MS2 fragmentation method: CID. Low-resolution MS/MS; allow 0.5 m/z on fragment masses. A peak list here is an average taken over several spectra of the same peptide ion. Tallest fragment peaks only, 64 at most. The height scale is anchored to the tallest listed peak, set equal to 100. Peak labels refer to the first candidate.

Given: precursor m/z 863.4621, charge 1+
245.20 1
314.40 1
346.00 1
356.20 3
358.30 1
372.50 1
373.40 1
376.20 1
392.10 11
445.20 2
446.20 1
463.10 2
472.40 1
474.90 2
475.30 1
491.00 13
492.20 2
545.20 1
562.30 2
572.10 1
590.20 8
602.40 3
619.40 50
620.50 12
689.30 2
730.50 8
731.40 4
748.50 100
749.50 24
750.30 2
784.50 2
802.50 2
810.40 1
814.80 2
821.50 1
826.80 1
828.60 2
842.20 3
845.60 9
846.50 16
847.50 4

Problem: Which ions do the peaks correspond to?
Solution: {"y5+": 619.40, "y6+": 748.50, "b3+": 392.10, "b5+": 590.20, "b6+": 689.30, "y6-H2O+": 730.50, "y5+ 13C": 620.50, "y6-H2O+ 13C": 731.40, "y6+ 13C": 749.50}

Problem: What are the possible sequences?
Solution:
1. DEFVVVR 99%

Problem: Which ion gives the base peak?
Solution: Ion y6+ is the peak at m/z 748.50: the last 6 residues (EFVVVR), charge 1+.

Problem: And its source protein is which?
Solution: Respiratory nitrate reductase 1 alpha chain (narG, P09152), residues 1220 to 1226.

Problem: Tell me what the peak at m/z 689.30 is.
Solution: The peak at m/z 689.30 is assigned to b6+, which represents the first 6 residues (DEFVVV), charge 1+.